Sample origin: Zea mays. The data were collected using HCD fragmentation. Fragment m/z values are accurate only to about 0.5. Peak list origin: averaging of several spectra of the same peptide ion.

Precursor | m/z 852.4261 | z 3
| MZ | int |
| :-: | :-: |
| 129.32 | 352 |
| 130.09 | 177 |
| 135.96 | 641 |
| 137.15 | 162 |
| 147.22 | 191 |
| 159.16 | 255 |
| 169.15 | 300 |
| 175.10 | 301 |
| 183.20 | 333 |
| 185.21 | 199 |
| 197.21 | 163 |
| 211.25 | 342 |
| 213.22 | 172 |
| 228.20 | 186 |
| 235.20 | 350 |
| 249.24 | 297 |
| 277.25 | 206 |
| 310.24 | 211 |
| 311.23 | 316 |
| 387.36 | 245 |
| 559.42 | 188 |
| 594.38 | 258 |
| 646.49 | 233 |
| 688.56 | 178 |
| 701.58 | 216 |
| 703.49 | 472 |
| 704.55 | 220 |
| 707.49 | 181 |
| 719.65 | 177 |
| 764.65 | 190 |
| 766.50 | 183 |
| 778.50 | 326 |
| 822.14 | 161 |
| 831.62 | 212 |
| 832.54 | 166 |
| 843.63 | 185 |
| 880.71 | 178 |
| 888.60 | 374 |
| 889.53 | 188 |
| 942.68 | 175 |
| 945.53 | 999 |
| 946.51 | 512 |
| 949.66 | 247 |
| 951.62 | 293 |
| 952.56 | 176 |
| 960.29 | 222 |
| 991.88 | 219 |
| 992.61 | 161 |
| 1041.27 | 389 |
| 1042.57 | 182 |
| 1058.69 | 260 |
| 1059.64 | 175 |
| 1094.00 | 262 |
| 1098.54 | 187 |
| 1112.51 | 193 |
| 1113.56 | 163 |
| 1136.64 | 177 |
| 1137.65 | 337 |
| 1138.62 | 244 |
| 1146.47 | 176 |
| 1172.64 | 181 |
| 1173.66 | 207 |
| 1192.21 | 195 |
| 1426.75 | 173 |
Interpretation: ATPVN[Deamidated]LAQHTYWNLGGQGSGDVLR, probability 0.30 or ATPVNLAQHTYWN[Deamidated]LGGQGSGDVLR, probability 0.30 or ATPVNLAQHTYWNLGGQ[Deamidated]GSGDVLR, probability 0.20 or ATPVNLAQ[Deamidated]HTYWNLGGQGSGDVLR, probability 0.15
Same sequence; the site is what is uncertain.
Identified fragments for the leading candidate: 175.10 is y1; 387.36 is y3; 559.42 is y5; 646.49 is y6; 703.49 is y7; 831.62 is y8; 888.60 is y9; 945.53 is y10; 1058.69 is y11; 1172.64 is y12; 880.71 is y16²⁺; 1094.00 is y20²⁺; 1192.21 is y22²⁺; 778.50 is b8-H2O; 159.16 is immonium W; 704.55 is y7 isotope; 889.53 is y9 isotope; 946.51 is y10 isotope; 1059.64 is y11 isotope